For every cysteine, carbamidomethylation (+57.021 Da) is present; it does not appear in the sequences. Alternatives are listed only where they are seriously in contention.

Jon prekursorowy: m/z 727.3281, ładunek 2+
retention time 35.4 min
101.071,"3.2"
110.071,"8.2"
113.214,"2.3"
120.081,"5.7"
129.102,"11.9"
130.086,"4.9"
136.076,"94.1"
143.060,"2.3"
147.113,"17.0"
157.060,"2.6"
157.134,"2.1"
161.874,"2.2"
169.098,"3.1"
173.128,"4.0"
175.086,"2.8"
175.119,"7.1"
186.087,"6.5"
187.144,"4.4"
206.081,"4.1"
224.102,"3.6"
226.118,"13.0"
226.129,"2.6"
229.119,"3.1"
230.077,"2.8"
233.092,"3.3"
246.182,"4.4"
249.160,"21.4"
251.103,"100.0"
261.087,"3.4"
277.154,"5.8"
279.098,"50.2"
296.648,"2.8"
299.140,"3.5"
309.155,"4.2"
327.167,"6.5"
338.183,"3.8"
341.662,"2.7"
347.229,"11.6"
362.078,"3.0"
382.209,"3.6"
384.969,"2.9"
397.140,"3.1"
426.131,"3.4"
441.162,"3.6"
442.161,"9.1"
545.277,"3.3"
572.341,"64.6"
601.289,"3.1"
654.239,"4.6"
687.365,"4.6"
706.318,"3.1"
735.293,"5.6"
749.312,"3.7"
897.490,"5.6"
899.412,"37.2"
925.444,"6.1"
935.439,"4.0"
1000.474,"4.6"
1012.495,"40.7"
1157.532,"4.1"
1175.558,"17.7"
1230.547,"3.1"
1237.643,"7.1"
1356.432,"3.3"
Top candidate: DYYLN(-17.03)DDPQTVK
ID confidence: moderate
Fragment ions: 101.071 [imm. Q] | 129.102 [y1-H2O] | 130.086 [y1-NH3] | 136.076 [imm. Y] | 147.113 [y1] | 226.118 [int. PQ] | 246.182 [y2] | 249.160 [int. YL-CO] | 251.103 [a2] | 261.087 [b2-H2O] | 277.154 [int. YL] | 279.098 [b2] | 309.155 [int. PQT-H2O] | 327.167 [int. PQT] | 347.229 [y3] | 441.162 [int. LN(-17.03)DD] | 442.161 [b3] | 572.341 [y5] | 687.365 [y6] | 899.412 [y8] | 1012.495 [y9] | 1175.558 [y10]

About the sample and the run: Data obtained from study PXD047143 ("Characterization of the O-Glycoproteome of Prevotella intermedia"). Biological source: Prevotella intermedia ATCC 25611 = DSM 20706. Recorded for this sample: strain: ATCC 25611. The proteins had been digested by trypsin. Instrument | Orbitrap Fusion Lumos.